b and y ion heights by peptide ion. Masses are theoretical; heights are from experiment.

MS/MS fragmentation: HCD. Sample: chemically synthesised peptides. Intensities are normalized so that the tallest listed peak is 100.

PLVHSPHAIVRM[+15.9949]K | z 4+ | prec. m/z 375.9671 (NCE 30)
147.113/38 "y1"; 211.144/76 "b2"; 224.139/58 "b4 2+";
256.810/3 "b7 3+"; 267.655/18 "b5 2+"; 290.837/11 "y7 3+";
294.148/4 "y2"; 310.213/18 "b3"; 323.188/19 "y8 3+";
331.705/5 "y5 2+"; 352.199/4 "y9 3+"; 367.223/20 "y6 2+";
384.711/36 "b7 2+"; 397.885/60 "y10 3+"; 403.240/2 "b11 3+";
420.230/28 "b8 2+"; 430.908/20 "y11 3+"; 435.753/100 "y7 2+";
447.271/41 "b4"; 450.249/19 "y3"; 468.603/11 "y12 3+";
476.772/4 "b9 2+"; 484.279/40 "y8 2+"; 527.795/29 "y9 2+";
534.303/22 "b5"; 549.318/51 "y4"; 596.324/28 "y10 2+";
645.859/7 "y11 2+"; 662.402/43 "y5"; 733.439/57 "y6";
839.452/9 "b8"; 870.498/12 "y7"; 967.551/20 "y8";
1054.583/4 "y9"

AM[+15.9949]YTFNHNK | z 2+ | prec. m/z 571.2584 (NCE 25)
147.113/12 "y1"; 219.080/59 "b2"; 261.156/18 "y2";
382.143/12 "b3"; 462.222/18 "y7 2+"; 512.258/12 "y4";
535.740/24 "y8 2+"; 659.326/18 "y5"; 760.374/35 "y6";
881.361/12 "b7"; 923.437/100 "y7"

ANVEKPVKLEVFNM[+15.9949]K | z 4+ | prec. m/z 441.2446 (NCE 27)
147.113/29 "y1"; 186.087/42 "b2"; 278.133/15 "y4 2+";
285.156/6 "b3"; 294.148/13 "y2"; 327.668/3 "y5 2+";
407.562/15 "y10 3+"; 408.191/49 "y3"; 414.198/4 "b4";
448.731/3 "y7 2+"; 450.260/10 "y11 3+"; 493.274/12 "y12 3+";
512.778/12 "y8 2+"; 526.297/70 "y13 3+"; 539.289/13 "b14 3+";
554.822/6 "b10 2+"; 555.260/56 "y4"; 562.313/7 "y9 2+";
564.311/68 "y14 3+"; 604.356/11 "b11 2+"; 610.839/100 "y10 2+";
654.328/26 "y5"; 674.886/22 "y11 2+"; 738.414/3 "b7";
739.408/26 "y12 2+"; 783.371/19 "y6"; 896.455/11 "y7";
1024.550/6 "y8"; 1220.671/2 "y10"

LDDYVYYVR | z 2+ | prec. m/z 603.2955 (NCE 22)
175.119/7 "y1"; 229.118/38 "b2"; 274.187/7 "y2";
344.145/35 "b3"; 437.251/22 "y3"; 507.209/19 "b4";
600.314/100 "y4"; 606.277/19 "b5"; 699.382/58 "y5";
769.340/5 "b6"; 862.446/23 "y6"; 932.404/2 "b7";
977.473/56 "y7"; 1031.472/1 "b8"; 1092.500/25 "y8"

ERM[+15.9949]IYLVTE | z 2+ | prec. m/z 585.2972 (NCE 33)
148.060/44 "y1"; 249.108/100 "y2"; 273.639/1 "b4 2+";
286.151/2 "b2"; 348.177/3 "y3"; 355.171/7 "b5 2+";
411.713/5 "b6 2+"; 433.186/3 "b3"; 511.771/4 "b8 2+";
546.270/11 "b4"; 709.334/34 "b5"; 822.418/82 "b6";
921.486/59 "b7"; 1022.534/6 "b8"

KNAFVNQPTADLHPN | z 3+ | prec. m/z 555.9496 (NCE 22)
230.114/13 "y2"; 280.663/5 "b5 2+"; 314.182/4 "b3";
337.685/33 "b6 2+"; 367.172/4 "y3"; 401.714/42 "b7 2+";
432.714/100 "y8 2+"; 450.240/4 "b8 2+"; 461.251/24 "b4";
480.257/7 "y4"; 496.743/4 "y9 2+"; 500.764/7 "b9 2+";
553.765/4 "y10 2+"; 560.319/35 "b5"; 595.283/15 "y5";
666.321/18 "y6"; 674.362/20 "b6"; 767.368/11 "y7";
802.421/25 "b7"; 864.421/60 "y8"

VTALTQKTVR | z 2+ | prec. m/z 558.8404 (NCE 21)
175.119/14 "y1"; 201.123/29 "b2"; 375.235/29 "y3";
385.245/14 "b4"; 423.264/29 "y7 2+"; 458.782/100 "y8 2+";
509.306/71 "y9 2+"; 631.389/29 "y5"; 732.436/86 "y6";
845.520/14 "y7"; 916.557/43 "y8"

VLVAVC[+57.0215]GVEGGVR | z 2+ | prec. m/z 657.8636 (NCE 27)
175.119/4 "y1"; 213.160/84 "b2"; 312.228/35 "b3";
331.209/2 "y3"; 383.265/45 "b4"; 388.230/14 "y4";
417.200/9 "y8 2+"; 466.735/15 "y9 2+"; 482.334/11 "b5";
502.253/4 "y10 2+"; 517.273/15 "y5"; 551.787/18 "y11 2+";
608.329/3 "y12 2+"; 616.341/6 "y6"; 642.364/3 "b6";
673.363/43 "y7"; 699.386/3 "b7"; 798.454/1 "b8";
833.393/100 "y8"; 932.462/51 "y9"; 1003.499/68 "y10";
1102.567/33 "y11"

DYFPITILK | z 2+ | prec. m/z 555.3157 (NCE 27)
147.113/4 "y1"; 260.197/2 "y2"; 279.098/45 "b2";
342.736/13 "y6 2+"; 373.281/2 "y3"; 416.271/27 "y7 2+";
426.166/5 "b3"; 474.329/5 "y4"; 587.413/5 "y5";
684.465/100 "y6"; 831.534/51 "y7"

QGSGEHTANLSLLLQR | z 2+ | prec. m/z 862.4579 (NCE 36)
175.119/59 "y1"; 186.087/5 "b2"; 303.178/9 "y2";
416.262/23 "y3"; 529.346/23 "y4"; 596.242/5 "b6";
633.370/11 "y11 2+"; 642.430/15 "y5"; 697.290/3 "b7";
729.462/42 "y6"; 769.918/3 "y14 2+"; 798.429/5 "y15 2+";
842.546/35 "y7"; 956.589/55 "y8"; 1027.626/87 "y9";
1128.674/100 "y10"; 1265.732/29 "y11"; 1394.775/5 "y12"

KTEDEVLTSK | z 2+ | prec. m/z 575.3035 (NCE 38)
147.113/64 "y1"; 230.150/14 "b2"; 234.145/90 "y2";
335.193/100 "y3"; 359.193/7 "b3"; 448.277/69 "y4";
474.219/17 "b4"; 547.345/24 "y5"; 603.262/21 "b5";
676.388/19 "y6"; 702.330/50 "b6"; 791.415/26 "y7";
815.415/19 "b7"; 920.457/43 "y8"; 1003.494/19 "b9";
1021.505/71 "y9"

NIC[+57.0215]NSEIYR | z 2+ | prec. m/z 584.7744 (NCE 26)
175.119/3 "y1"; 228.134/18 "b2"; 338.182/6 "y2";
388.165/7 "b3"; 451.266/4 "y3"; 471.211/12 "y7 2+";
527.753/6 "y8 2+"; 580.309/5 "y4"; 667.341/10 "y5";
781.384/23 "y6"; 941.415/100 "y7"

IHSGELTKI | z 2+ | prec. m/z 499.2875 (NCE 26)
132.102/15 "y1"; 251.150/62 "b2"; 260.197/18 "y2";
338.182/8 "b3"; 361.245/7 "y3"; 369.693/8 "b7 2+";
433.740/31 "b8 2+"; 442.745/100 "y8 2+"; 474.329/3 "y4";
524.246/8 "b5"; 637.330/14 "b6"; 660.393/9 "y6";
738.378/52 "b7"; 747.425/88 "y7"; 866.473/15 "b8";
884.484/8 "y8"